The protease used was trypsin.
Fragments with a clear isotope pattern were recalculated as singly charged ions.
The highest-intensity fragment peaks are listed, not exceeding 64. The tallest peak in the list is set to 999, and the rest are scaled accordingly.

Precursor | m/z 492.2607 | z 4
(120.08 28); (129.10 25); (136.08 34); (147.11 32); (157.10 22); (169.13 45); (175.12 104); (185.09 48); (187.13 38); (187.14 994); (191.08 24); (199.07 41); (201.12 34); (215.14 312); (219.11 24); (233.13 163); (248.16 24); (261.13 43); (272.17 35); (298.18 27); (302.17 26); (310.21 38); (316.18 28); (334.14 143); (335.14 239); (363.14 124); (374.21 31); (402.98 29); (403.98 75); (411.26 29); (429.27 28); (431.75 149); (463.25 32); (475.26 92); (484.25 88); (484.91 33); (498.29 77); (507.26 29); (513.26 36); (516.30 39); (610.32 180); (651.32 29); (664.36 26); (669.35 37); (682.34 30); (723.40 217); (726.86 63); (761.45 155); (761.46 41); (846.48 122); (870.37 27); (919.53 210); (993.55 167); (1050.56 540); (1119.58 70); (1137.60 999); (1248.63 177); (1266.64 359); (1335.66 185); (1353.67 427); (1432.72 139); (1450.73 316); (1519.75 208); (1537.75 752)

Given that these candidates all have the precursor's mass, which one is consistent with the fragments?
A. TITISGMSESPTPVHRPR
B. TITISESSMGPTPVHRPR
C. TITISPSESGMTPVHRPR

Answer: C
Tally of matched b and y ions: 12 for A, 12 for B and 17 for C.

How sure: secure, 99%
Peak assignments:
175.12  y1
272.17  y2
761.45  y6
431.75  y7(2+)
993.55  y8
1050.56  y9
1137.60  y10
1266.64  y11
1353.67  y12
1450.73  y13
484.25  y13(3+)
1537.75  y14
513.26  y14(3+)
215.14  b2
316.18  b3
429.27  b4
516.30  b5
1119.58  y10-H2O
1248.63  y11-H2O
1335.66  y12-H2O
1432.72  y13-H2O
1519.75  y14-H2O
298.18  b3-H2O
411.26  b4-H2O
498.29  b5-H2O
187.14  a2
157.10  int. SP-CO
185.09  int. SP
201.12  int. IS
302.17  int. TIS